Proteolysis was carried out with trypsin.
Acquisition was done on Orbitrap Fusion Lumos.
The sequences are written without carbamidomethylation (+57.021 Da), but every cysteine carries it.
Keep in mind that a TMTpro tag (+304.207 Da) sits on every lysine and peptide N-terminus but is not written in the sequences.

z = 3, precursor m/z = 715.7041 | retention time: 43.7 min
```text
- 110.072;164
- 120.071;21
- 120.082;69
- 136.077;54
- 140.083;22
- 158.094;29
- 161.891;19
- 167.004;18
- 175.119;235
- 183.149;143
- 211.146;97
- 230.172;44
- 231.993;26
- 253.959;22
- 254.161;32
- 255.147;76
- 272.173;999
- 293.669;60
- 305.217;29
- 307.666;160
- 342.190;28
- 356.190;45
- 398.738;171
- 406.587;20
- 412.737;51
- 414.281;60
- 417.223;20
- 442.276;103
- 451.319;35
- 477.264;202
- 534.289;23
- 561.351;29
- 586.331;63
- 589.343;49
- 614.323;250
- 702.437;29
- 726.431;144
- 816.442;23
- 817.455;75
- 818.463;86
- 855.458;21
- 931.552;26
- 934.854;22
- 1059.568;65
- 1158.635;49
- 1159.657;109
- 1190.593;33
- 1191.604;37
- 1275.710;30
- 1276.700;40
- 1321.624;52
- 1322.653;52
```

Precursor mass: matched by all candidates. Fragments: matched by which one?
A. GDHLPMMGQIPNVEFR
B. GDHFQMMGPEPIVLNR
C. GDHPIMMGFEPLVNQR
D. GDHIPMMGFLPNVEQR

GDHPIMMGFEPLVNQR, candidate C. b and y ions matched to peaks: 8 for A, 4 for B, 12 for C and 9 for D.

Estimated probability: 99%
Marked peaks:
- b3, 614.323
- y1, 175.119
- b2, 477.264
- imm(H), 110.072
- b3++, 307.666
- y6, 726.431
- imm(F), 120.082
- y9, 1059.568
- a3, 586.331
- y11, 1321.624
- b5++, 412.737
- b4++, 356.190
- y10 isotope, 1191.604
- y10, 1190.593
- y1-NH3, 158.094
- cleaved tag, 305.217
- y7, 855.458
- y3, 417.223